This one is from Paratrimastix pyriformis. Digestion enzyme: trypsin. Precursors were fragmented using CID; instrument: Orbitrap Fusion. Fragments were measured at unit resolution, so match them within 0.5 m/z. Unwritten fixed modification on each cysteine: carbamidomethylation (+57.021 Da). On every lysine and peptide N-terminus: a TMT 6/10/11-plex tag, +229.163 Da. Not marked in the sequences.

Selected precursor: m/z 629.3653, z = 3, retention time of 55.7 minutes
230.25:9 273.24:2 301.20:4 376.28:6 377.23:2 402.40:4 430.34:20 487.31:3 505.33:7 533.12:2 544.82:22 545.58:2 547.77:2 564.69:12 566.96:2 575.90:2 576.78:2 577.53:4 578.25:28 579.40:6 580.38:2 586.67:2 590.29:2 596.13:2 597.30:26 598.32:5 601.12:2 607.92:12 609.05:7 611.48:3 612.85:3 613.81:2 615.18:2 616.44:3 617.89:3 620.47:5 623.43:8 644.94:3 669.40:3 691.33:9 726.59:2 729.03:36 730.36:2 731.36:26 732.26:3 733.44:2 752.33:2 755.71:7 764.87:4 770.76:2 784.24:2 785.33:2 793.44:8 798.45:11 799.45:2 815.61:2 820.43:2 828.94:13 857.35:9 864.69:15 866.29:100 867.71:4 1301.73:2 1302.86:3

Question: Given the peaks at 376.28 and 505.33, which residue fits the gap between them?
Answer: Spacing 129.05 -> glutamate (E), residue mass 129.04.

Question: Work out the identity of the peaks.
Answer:
| m/z | ion |
|---|---|
| 376.28 | y1 +K |
| 505.33 | y2 +E |
| 731.36 | y4 +PE |
| 544.82 | y5(2+) +K |
| 644.94 | y7(2+) +AE |
| 729.03 | y9(2+) +PA |
| 793.44 | y10(2+) +E |
| 301.20 | b1 +A |
| 430.34 | b2 +E |
| 669.40 | b5 +PAA |
| 798.45 | b6 +E |
| 578.25 | b7(2+) +K |
| 691.33 | b9(2+) +PE |
| 487.31 | y2-H2O |
| 616.44 | y3-H2O |
| 617.89 | b8-H2O(2+) |
| 732.26 | y4 isotope |
| 799.45 | b6 isotope |

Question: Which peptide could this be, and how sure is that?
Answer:
1. AEPAAEKPEEK - 0.99

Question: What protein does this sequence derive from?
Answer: Nascent polypeptide-associated complex subunit alpha (PAPYR_5623, A0ABQ8UHE0), residues 9 to 19.

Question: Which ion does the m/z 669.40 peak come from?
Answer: The ion observed at m/z 669.40 is b5. It represents the first 5 residues (AEPAA), charge 1+.

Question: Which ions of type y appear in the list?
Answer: y1, y2, y4, y5, y7, y9 and y10.

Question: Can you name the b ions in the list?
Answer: b1, b2, b5, b6, b7 and b9.